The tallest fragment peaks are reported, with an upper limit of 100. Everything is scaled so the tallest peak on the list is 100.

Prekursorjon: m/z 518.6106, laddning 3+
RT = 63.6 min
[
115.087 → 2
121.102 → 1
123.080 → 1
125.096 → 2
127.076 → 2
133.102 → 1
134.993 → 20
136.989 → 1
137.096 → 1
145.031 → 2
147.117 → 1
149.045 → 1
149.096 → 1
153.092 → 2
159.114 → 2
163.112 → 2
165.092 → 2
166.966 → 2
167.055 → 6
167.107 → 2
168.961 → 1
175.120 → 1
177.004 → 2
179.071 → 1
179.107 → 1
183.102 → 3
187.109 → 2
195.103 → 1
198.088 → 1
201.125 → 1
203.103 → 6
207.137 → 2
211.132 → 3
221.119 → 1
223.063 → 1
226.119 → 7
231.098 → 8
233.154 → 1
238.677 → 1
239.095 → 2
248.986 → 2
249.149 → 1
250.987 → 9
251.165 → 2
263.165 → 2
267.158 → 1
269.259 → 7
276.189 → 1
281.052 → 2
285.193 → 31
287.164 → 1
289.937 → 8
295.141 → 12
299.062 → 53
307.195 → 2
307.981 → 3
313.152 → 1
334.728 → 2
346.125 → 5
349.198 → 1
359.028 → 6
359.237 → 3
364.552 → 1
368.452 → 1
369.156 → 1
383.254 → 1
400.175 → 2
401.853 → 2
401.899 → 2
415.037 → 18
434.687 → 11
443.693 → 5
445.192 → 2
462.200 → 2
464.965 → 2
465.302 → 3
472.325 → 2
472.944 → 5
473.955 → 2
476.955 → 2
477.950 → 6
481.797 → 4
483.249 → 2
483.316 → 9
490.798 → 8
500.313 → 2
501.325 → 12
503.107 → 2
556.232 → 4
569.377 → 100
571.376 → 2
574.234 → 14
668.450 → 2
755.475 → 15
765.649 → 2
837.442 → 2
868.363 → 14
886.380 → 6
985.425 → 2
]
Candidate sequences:
1. TEDVEPQSVPLLAR (confidence 0.99)
Modified residues: none; Calculated mass: 1552.8097 Da; Precursor error: +0.2 ppm; Intensity explained: 47%; Cleavages seen: 10 of 13; From protein: Receptor-type tyrosine-protein phosphatase alpha (PTPRA, P18433); Species: Homo sapiens; Measured neutral mass: 1552.810 Da; Order taken from the database: T1-E2, P6-Q7, L12-A13
Peak assignments: internal-SV-CO (159.114), y1 (175.120), internal-SV (187.109), a2 (203.103), internal-PQ (226.119), b2 (231.098), y5(2+) (285.193), internal-PQS-H2O (295.141), internal-PQS (313.152), y6(2+) (334.728), b3 (346.125), y3 (359.237), b4 (445.192), y4 (472.325), y9-H2O(2+) (481.797), y9(2+) (490.798), b5-H2O (556.232), y5 (569.377), b5 (574.234), y6 (668.450), y7 (755.475), b8-H2O (868.363), b8 (886.380)

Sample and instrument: Taxon: Homo sapiens. The digestion used trypsin. The method of fragmentation was HCD.